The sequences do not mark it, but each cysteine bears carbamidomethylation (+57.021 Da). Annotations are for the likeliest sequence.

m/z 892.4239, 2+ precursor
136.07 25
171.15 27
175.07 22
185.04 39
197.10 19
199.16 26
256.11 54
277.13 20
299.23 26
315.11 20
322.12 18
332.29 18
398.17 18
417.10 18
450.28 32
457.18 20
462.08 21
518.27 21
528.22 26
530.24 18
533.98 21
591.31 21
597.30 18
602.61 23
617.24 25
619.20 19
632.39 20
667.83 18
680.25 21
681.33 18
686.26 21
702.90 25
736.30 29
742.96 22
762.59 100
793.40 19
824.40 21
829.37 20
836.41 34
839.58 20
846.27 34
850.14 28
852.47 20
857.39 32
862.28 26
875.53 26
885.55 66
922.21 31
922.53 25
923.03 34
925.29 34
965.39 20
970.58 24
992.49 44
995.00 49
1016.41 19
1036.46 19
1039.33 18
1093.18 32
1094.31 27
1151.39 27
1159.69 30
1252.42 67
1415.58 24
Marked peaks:
175.07	y(1)
322.12	y(2)
450.28	y(3)
736.30	y(6)
922.21	y(7)
1036.46	y(8)
1151.39	y(9)
1252.42	y(10)
1415.58	y(11)
185.04	b(2)
256.11	b(3)
862.28	b(8)
136.07	imm(Y)
Sequence: IAALYTDNWGNDQFR 99%
Modified residues: none; Molecular formula: C80H114N22O25; Intensity explained: 24%; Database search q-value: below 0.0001; From protein: DUF262 domain-containing protein (Tery_0598, Q118N2); Position in protein: 111-125; Organism: Trichodesmium erythraeum

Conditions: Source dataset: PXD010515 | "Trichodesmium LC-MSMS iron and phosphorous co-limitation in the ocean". Sampled organism(s): Trichodesmium erythraeum IMS101. Experimental condition: strain: IMS101. Protease: trypsin. The data come from Orbitrap Fusion. Fragments were measured at unit resolution, so match them within 0.5 m/z.